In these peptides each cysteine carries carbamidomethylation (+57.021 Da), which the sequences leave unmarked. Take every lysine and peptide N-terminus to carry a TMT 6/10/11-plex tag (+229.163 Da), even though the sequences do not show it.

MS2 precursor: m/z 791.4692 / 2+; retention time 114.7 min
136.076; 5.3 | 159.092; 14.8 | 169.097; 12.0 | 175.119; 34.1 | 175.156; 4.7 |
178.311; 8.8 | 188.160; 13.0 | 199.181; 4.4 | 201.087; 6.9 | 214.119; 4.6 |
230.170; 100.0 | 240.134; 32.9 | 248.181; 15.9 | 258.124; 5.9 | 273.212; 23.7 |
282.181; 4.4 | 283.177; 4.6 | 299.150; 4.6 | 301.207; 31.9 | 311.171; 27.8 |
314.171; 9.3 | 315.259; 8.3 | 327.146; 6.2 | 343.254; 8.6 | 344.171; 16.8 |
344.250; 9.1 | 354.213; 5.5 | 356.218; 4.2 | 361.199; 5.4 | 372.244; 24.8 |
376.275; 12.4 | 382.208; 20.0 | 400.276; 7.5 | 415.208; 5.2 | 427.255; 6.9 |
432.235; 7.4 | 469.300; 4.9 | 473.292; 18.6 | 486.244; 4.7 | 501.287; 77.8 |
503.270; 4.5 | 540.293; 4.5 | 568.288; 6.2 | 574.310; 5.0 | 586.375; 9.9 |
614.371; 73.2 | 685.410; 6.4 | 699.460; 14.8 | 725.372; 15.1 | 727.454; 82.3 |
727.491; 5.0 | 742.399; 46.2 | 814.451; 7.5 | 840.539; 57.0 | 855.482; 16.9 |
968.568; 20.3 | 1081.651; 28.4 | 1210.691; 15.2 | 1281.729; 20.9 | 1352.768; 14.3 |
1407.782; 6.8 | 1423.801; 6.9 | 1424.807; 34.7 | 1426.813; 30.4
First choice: AAELLLPAAAAWR [high]
Mods: only the fixed ones | Chemical formula: C71[13C]4H121N18[15N]O18 | Calculated mass: 1580.9242 Da | Precursor error: -0.2 ppm | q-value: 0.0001 | From protein: Queuosine 5'-phosphate N-glycosylase/hydrolase (QNG1, G3X8U3) | Organism: Mus musculus | Precursor neutral mass: 1580.924 Da | Residues the ladder does not order: P7-A8
Peak identities: [(175.12, "y1"), (361.20, "y2"), (432.24, "y3"), (503.27, "y4"), (574.31, "y5"), (742.40, "y7"), (855.48, "y8"), (968.57, "y9"), (1081.65, "y10"), (1210.69, "y11"), (1281.73, "y12"), (301.21, "b1"), (372.24, "b2"), (501.29, "b3"), (614.37, "b4"), (727.45, "b5"), (840.54, "b6"), (344.17, "y2-NH3"), (415.21, "y3-NH3"), (486.24, "y4-NH3"), (725.37, "y7-NH3"), (273.21, "a1"), (344.25, "a2"), (473.29, "a3"), (586.38, "a4"), (699.46, "a5"), (169.10, "internal-PA"), (201.09, "internal-AE"), (214.12, "internal-AAA"), (240.13, "internal-PAA"), (258.12, "internal-AW"), (282.18, "internal-LPA"), (311.17, "internal-PAAA"), (314.17, "internal-AEL"), (356.22, "internal-ELL"), (382.21, "internal-PAAAA"), (427.26, "internal-AELL"), (469.30, "internal-ELLL"), (568.29, "internal-PAAAAW"), (159.09, "Imm-W"), (230.17, "intact tag")]

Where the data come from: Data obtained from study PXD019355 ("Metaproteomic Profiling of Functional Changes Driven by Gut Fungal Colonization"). Organism of origin: Mus musculus. Jejunal tissue lysed by bead-beating, trypsin digested, TMT 6-plex labelled, C18 nanoLC 120 min gradient, Orbitrap Fusion Lumos with MS2 and MS3 (SPS) acquisition. Sample details: material: jejunal tissue. Enzyme used for proteolysis: trypsin. Which instrument and fragmentation? Orbitrap Fusion Lumos and HCD.